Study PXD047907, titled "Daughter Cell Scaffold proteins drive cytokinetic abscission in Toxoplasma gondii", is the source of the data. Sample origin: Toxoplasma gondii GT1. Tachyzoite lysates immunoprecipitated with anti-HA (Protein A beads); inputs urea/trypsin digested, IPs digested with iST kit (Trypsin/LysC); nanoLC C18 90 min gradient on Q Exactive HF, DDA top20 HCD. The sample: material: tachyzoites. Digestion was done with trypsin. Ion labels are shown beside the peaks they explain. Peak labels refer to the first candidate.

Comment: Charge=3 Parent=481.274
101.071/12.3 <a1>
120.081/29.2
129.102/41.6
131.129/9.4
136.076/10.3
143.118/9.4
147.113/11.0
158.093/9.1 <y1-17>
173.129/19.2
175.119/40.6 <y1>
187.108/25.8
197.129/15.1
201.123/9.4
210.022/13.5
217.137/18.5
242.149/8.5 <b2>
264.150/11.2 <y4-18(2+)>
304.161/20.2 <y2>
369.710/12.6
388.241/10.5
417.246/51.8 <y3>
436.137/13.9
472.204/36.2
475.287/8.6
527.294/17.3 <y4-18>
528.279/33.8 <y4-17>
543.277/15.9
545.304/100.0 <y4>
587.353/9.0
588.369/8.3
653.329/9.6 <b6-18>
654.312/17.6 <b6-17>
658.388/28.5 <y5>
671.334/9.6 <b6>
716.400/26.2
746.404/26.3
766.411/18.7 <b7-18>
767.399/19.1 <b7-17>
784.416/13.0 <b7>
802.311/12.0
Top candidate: QLKEGDLLQLER, probability 0.99
Modified residues: none
Formula: C62H108N18O21
Theoretical neutral mass: 1440.7936 Da
Bond coverage: 7 of 11
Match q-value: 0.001
Protein: glutamate--tRNA ligase (TGGT1_263870, S7WDQ1)
Location: 770-781
Taxon: Toxoplasma gondii